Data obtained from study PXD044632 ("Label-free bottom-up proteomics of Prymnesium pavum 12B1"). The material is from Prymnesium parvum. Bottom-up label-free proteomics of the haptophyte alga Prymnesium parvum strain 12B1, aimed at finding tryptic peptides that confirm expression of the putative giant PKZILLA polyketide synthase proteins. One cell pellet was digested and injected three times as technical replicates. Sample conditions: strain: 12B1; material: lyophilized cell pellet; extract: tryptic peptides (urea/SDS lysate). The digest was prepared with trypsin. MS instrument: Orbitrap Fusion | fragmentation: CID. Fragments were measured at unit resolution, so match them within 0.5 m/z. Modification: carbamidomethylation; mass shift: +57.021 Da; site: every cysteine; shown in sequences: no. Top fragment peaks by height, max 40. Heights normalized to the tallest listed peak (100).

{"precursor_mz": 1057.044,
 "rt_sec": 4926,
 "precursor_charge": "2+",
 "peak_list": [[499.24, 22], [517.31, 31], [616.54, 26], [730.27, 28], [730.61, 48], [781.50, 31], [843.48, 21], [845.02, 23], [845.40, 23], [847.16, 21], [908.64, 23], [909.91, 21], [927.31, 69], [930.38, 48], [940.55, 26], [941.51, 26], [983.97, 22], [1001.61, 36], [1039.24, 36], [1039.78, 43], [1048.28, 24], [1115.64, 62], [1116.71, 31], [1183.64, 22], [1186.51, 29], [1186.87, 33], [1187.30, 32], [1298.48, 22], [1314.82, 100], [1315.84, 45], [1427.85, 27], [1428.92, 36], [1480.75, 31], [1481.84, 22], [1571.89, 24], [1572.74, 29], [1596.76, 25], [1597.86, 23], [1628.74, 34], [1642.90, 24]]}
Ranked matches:
- VGADAGAGSIQANASLNVEQLK: almost certain
Monoisotopic mass: 2112.0811 Da | Share of listed intensity explained: 66% | Bond coverage: 12 of 21 | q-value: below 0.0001 | Organism: Prymnesium parvum
Identified fragments:
517.31  y4
616.54  y5
730.61  y6
843.48  y7
930.38  y8
1001.61  y9
1115.64  y10
1186.87  y11
1314.82  y12
1427.85  y13
1571.89  y15
1642.90  y16
927.31  b11
1183.64  b14
1596.76  b18
499.24  y4-H2O
781.50  b10-H2O
1480.75  b17-NH3
1048.28  precursor-H2O++
1116.71  y10 isotope
1315.84  y12 isotope
1481.84  b17-NH3 isotope
1572.74  y15 isotope
1597.86  b18 isotope